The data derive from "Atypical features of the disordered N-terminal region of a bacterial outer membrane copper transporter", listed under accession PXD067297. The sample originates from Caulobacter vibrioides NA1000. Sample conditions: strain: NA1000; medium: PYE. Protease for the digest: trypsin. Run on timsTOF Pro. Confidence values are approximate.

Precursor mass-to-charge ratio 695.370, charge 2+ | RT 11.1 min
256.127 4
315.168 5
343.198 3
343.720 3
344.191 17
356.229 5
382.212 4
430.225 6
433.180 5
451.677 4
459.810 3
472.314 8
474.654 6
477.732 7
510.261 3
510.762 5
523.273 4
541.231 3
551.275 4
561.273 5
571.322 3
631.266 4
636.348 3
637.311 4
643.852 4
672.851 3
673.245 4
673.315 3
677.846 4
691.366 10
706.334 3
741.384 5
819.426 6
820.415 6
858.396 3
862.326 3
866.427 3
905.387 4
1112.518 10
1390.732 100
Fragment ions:
m/z 691.366: y6
m/z 819.426: y8
m/z 344.191: b3
m/z 571.322: b5
m/z 256.127: b2-NH3
m/z 1112.518: b11-H2O
Likeliest peptide: SK(+57.02)AVQGASDTQLK
ID confidence: 0.30
Alternatives: (+57.02)-SKAVQGASDTQLK, probability 0.10
Localization is not certain.